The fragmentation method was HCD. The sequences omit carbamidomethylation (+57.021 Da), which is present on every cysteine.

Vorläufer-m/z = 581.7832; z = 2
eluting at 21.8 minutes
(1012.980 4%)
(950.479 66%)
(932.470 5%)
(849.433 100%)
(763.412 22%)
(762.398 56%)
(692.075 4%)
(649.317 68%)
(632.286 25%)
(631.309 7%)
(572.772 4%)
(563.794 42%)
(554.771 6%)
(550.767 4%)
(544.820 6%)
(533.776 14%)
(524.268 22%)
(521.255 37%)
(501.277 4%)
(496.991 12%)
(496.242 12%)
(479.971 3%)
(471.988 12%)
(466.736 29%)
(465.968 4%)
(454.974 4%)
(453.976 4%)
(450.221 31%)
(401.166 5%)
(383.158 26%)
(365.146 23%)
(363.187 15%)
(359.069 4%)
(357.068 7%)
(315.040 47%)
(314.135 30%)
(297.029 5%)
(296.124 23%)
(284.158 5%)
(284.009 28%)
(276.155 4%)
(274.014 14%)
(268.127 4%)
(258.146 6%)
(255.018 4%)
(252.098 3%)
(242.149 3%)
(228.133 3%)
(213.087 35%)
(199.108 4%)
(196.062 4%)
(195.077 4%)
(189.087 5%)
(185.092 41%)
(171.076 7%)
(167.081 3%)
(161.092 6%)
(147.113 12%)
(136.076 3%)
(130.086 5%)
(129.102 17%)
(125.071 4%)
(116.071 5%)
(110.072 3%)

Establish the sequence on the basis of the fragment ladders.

Precursor m/z 581.7832, charge 2+, neutral mass 1161.552 Da.

From a start of water plus a proton (19.018), the y ions read from the C-terminal end:
y1 147.113: +128.095 = K
y2 276.155: +129.042 = E
y3 363.187: +87.032 = S
y4 450.221: +87.034 = S
y5 521.255: +71.034 = A
y6 649.317: +128.062 = Q
y7 762.398: +113.081 = L/I
y8 849.433: +87.035 = S
y9 950.479: +101.046 = T
Delta mass, final y ion to intact peptide (MH+): 212.08 = possibly D + P (order not shown)

b series, N-terminal residue first, counted from a proton (1.007):
b2 213.087: +212.080 = possibly D + P (order not shown)
b3 314.135: +101.048 = T
b4 401.166: +87.031 = S

These steps get as far as <gap 212.080>TSLQASSEK, leaving the gaps open. Mass does not tell L from I, so L stands for either.

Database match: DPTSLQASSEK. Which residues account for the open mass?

212.080 Da is DP, whose residues add up to 212.080.
Whole peptide: calculated 1161.551 Da, measured 1161.552.

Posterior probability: 99%
Labelled peaks: y1-H2O = 129.102, y1-NH3 = 130.086, y1 = 147.113, TS-CO internal = 161.092, TS-H2O internal = 171.076, a2 = 185.092, TS internal = 189.087, b2-H2O = 195.077, PT internal = 199.108, b2 = 213.087, LQ internal = 242.149, y2-H2O = 258.146, y2 = 276.155, b3-H2O = 296.124, b3 = 314.135, y3 = 363.187, b4-H2O = 383.158, b4 = 401.166, y4 = 450.221, y9-H2O++ = 466.736, b5-H2O = 496.242, y5 = 521.255, y10++ = 524.268, p-H2O++ = 572.772, y6-H2O = 631.309, y6-NH3 = 632.286, y6 = 649.317, y7 = 762.398, y8 = 849.433, y9-H2O = 932.470, y9 = 950.479